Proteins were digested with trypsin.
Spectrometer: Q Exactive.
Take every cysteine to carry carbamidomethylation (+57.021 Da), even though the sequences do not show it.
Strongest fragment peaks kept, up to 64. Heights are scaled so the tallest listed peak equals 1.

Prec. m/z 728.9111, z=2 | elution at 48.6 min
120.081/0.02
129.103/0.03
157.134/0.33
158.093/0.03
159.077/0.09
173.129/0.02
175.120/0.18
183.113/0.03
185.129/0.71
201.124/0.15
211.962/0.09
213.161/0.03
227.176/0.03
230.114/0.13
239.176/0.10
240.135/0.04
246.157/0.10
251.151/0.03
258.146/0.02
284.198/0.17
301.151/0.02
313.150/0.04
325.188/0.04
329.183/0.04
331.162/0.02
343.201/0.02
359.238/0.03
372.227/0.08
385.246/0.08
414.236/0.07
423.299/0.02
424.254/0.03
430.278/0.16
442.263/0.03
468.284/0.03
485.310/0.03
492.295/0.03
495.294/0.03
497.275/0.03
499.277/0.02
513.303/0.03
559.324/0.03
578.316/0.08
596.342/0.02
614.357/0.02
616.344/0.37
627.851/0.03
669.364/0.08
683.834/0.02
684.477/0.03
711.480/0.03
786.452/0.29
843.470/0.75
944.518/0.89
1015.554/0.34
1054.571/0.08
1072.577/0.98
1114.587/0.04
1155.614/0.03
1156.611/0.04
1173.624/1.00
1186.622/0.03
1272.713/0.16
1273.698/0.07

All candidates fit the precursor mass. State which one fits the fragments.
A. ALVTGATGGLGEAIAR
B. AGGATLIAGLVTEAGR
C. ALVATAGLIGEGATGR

A

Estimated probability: 0.99
Ion assignments:
a2 157.134
y1-NH3 158.093
int(TG) 159.077
int(VT-CO) 173.129
y1 175.120
int(VT-H2O) 183.113
b2 185.129
int(VT) 201.124
int(LV) 213.161
int(TGA) 230.114
int(VTG-H2O) 240.135
y2 246.157
int(VTG) 258.146
b3 284.198
int(VTGA) 329.183
int(TGAT) 331.162
y3 359.238
b4 385.246
b5-H2O 424.254
y4 430.278
b5 442.263
a6 485.310
b6-H2O 495.294
y11-H2O(2+) 499.277
b6 513.303
y5 559.324
y13-H2O(2+) 578.316
b7-H2O 596.342
b7 614.357
y6 616.344
y14-H2O(2+) 627.851
y8 786.452
y9 843.470
y10 944.518
y11 1015.554
y12-H2O 1054.571
y12 1072.577
y13-H2O 1155.614
y13-H2O 13C 1156.611
y13 1173.624